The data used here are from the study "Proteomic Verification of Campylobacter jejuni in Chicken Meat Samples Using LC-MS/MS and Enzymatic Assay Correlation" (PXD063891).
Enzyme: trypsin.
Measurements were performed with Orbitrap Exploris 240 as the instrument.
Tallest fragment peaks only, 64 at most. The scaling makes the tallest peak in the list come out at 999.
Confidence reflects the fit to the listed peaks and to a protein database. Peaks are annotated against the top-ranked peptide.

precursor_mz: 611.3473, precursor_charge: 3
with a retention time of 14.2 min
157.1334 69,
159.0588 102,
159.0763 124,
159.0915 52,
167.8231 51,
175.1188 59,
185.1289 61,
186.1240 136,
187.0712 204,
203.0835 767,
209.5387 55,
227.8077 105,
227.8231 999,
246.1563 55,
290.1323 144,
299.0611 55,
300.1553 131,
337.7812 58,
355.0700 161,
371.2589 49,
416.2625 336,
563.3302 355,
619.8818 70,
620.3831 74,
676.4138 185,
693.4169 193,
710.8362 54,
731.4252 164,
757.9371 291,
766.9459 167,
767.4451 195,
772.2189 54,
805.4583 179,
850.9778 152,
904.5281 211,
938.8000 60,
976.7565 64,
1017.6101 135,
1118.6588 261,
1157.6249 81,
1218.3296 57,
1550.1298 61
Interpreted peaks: y(5) = 563.3302, y(4) = 416.2625, y(15)-H2O++ = 757.9371, y(10) = 1118.6588, y(8) = 904.5281, b(2) = 187.0712, y(15)++ isotope = 767.4451, y(6) = 676.4138, y(7) = 805.4583, y(15)++ = 766.9459, y(14)++ = 731.4252, internal GK = 186.1240, y(9) = 1017.6101, b(3) = 300.1553, a(2) = 159.0763, internal AI-CO = 157.1334, internal AI = 185.1289, y(1) = 175.1188, y(2) = 246.1563
Peptide candidates:
1) DAIASAGKTLVELFGLAR	95%
2) DALASAGKTLVELFGLAR	5%
Modifications: none
Chemical formula: C82H138N22O25
Mass error: -0.2 ppm
Neutral mass: 1831.020 Da
Order not fixed by the main ion series: D1-A2, S5-K8, G15-L16